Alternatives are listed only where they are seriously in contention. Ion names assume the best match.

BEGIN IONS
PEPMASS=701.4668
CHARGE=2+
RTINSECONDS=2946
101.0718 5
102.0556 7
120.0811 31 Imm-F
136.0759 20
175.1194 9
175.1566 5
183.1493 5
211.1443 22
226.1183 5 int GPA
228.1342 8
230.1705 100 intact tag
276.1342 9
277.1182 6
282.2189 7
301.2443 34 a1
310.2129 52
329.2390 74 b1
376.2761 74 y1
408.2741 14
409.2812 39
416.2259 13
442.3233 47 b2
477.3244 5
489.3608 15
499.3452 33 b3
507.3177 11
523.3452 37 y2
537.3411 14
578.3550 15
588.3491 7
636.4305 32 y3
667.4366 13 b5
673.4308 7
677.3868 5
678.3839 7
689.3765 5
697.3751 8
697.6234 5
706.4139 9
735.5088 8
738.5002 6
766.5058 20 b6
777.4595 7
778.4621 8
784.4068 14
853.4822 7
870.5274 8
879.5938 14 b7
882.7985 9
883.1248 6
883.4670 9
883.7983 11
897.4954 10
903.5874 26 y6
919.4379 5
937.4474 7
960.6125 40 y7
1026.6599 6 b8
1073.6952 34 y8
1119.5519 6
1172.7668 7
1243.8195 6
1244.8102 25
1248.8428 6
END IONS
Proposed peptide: [TMT6plex]-VLGPAVIFK[TMT6plex]
Confidence in the match: 99%
Modifications: a TMT 6/10/11-plex tag on the N-terminus and a TMT 6/10/11-plex tag on K9
Formula: C63[13C]8H118N12[15N]2O14
Error: +2.1 ppm
Bond coverage: 7 of 8
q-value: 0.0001
Protein: Receptor-type tyrosine-protein phosphatase N2 (Ptprn2, Q63475)
Residues: 538-546
Precursor neutral mass: 1400.919 Da
Order not shown by the fragments: P4-A5

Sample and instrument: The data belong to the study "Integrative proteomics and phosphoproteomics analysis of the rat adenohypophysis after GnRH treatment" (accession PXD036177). Sample origin: Rattus norvegicus. Experimental condition: material: adenohypophysis; multiplexed conditions: negative control and GnRH (gonadorelin) treated. Proteolysis was carried out with trypsin. Spectra from Q Exactive HF, fragmentation method HCD.